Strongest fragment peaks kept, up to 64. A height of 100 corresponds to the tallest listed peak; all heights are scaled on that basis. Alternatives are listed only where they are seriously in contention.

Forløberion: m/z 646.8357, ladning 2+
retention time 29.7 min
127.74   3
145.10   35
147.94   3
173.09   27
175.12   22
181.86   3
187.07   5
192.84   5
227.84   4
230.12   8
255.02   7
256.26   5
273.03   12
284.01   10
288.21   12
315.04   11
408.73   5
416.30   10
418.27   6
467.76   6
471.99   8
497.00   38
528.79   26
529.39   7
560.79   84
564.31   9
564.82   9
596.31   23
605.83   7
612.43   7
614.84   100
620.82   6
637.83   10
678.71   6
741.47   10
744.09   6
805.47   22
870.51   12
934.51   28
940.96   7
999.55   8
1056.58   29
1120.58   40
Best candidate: TAGEEEM(ox)IKIR (prob. 99%)
Modifications: oxidation on M7
Cleavages seen: 9 of 10
Protein: Protein FRG1 (FRG1, Q14331)
Position in protein: 171-181
Protein's organism: Homo sapiens
Measured neutral mass: 1291.657 Da
Peak annotations:
* 145.10 = a2
* 173.09 = b2
* 175.12 = y1
* 187.07 = internal GE
* 230.12 = b3
* 288.21 = y2
* 416.30 = y3
* 467.76 = y7²⁺
* 528.79 = y9-CH4SO²⁺
* 529.39 = y4
* 560.79 = y9²⁺
* 564.31 = y10-CH4SO²⁺
* 596.31 = y10²⁺
* 612.43 = y5-CH4SO
* 614.84 = precursor-CH4SO²⁺
* 637.83 = precursor-H2O²⁺
* 741.47 = y6-CH4SO
* 805.47 = y6
* 870.51 = y7-CH4SO
* 934.51 = y7
* 1056.58 = y9-CH4SO
* 1120.58 = y9

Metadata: Source species: Homo sapiens. Proteins were proteolysed with trypsin. The method of fragmentation was HCD.